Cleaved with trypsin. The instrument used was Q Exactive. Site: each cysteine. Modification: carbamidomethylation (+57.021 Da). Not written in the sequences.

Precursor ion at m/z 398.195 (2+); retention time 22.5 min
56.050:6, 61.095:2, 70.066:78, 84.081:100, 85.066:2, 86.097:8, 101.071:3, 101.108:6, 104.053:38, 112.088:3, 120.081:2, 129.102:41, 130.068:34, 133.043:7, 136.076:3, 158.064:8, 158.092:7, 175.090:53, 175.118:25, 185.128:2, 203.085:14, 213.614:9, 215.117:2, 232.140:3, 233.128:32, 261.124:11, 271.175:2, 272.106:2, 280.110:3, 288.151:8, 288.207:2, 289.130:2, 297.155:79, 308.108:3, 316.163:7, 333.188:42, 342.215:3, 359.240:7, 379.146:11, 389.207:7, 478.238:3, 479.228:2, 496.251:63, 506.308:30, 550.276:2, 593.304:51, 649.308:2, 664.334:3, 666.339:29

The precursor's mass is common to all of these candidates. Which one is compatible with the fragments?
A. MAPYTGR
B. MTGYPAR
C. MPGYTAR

(A)
Number of matched b and y ions: 8 for A, 2 for B and 2 for C.

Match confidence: 99%
Explained peaks: 70.066 -> immonium P, 104.053 -> immonium M, 112.088 -> immonium R-17, 136.076 -> immonium Y, 158.092 -> y1-17, 175.090 -> a2, 175.118 -> y1, 203.085 -> b2, 215.117 -> y2-17, 232.140 -> y2, 233.128 -> internal PY-28, 261.124 -> internal PY, 288.151 -> y5-18(2+), 297.155 -> y5(2+), 316.163 -> y3-17, 333.188 -> y3, 478.238 -> y4-18, 479.228 -> y4-17, 496.251 -> y4, 593.304 -> y5, 664.334 -> y6